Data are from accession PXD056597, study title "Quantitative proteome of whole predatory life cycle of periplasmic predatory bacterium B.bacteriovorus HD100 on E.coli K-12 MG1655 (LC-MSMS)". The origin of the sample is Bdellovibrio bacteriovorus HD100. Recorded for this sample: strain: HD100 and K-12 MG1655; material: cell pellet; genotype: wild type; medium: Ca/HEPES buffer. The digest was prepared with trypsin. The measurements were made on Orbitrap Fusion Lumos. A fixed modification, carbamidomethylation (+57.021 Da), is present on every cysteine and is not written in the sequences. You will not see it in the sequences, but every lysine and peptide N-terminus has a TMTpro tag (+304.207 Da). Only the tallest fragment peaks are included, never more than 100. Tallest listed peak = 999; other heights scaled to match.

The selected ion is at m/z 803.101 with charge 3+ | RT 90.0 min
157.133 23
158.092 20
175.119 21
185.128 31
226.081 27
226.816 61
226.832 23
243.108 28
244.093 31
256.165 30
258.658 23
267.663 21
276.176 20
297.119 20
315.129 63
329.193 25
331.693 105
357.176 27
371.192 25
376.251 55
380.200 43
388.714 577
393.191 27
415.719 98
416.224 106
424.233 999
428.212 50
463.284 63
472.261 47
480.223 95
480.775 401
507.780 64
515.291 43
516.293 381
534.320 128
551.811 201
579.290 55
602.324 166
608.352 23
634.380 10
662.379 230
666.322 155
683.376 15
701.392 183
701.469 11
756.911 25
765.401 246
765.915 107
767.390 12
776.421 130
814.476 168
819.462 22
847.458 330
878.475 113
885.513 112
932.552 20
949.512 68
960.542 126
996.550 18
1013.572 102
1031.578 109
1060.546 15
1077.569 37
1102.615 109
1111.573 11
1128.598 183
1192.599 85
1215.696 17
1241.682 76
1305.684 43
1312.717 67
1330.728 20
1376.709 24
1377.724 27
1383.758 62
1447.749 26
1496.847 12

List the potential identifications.
ASAQNALAAIDQAIVSVSAM[+15.9949]R [99%]

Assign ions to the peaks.
y1-NH3 = 158.092 | y1 = 175.119 | ALA internal = 256.165 | DQA internal = 315.129 | y3-CH4SO = 329.193 | IDQ internal = 357.176 | AAID internal = 371.192 | b1 = 376.251 | y3 = 393.191 | y4-CH4SO = 416.224 | AIDQ internal = 428.212 | b2 = 463.284 | y4 = 480.223 | y5-CH4SO = 515.291 | b3 = 534.320 | y5 = 579.290 | y6-CH4SO = 602.324 | a4 = 634.380 | b4 = 662.379 | y6 = 666.322 | y7-CH4SO = 701.392 | b5 = 776.421 | y8-CH4SO = 814.476 | a6 = 819.462 | b6 = 847.458 | y8 = 878.475 | y9-CH4SO = 885.513 | a7 = 932.552 | y9 = 949.512 | b7 = 960.542 | b8-H2O = 1013.572 | b8 = 1031.578 | y10-NH3 = 1060.546 | y10 = 1077.569 | b9 = 1102.615 | y11-CH4SO = 1128.598 | y11 = 1192.599 | b10 = 1215.696 | y12-CH4SO = 1241.682 | y12 = 1305.684 | b11-H2O = 1312.717 | b11 = 1330.728 | y13 = 1376.709 | y13 isotope = 1377.724 | y14-CH4SO = 1383.758 | y14 = 1447.749 | y15-CH4SO = 1496.847

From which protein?
Flagellin (flaA, Q6MQQ2), residues 185 to 205.